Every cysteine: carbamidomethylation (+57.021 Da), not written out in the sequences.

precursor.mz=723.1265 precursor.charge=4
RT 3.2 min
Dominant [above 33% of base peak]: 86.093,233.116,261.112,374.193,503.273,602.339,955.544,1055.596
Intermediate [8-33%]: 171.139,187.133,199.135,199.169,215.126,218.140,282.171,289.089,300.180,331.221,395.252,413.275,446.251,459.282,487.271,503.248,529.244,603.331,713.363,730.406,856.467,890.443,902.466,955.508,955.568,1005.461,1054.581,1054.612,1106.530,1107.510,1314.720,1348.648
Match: VVTLIGKDEVPYLILETDCQVGDIAK as its M+1 isotope
Conf.: probable, 90%
Calculated monoisotopic mass: 2887.5253 Da | Backbone bonds with an ion: 13 of 25
Fragment ions: y4-NH3++ at 215.126, b3-H2O at 282.171, b3 at 300.180, b4-H2O at 395.252, b4 at 413.275, y4 at 446.251, y9++ at 503.248, y5 at 503.273, y6 at 602.339, y7-NH3 at 713.363, y7 at 730.406, y8 at 890.443, b9 at 955.544, y9 at 1005.461, b10 at 1054.612, y10 at 1106.530, b12 at 1314.720, y12 at 1348.648

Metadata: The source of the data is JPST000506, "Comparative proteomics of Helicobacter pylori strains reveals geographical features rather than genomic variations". For digestion, trypsin was used.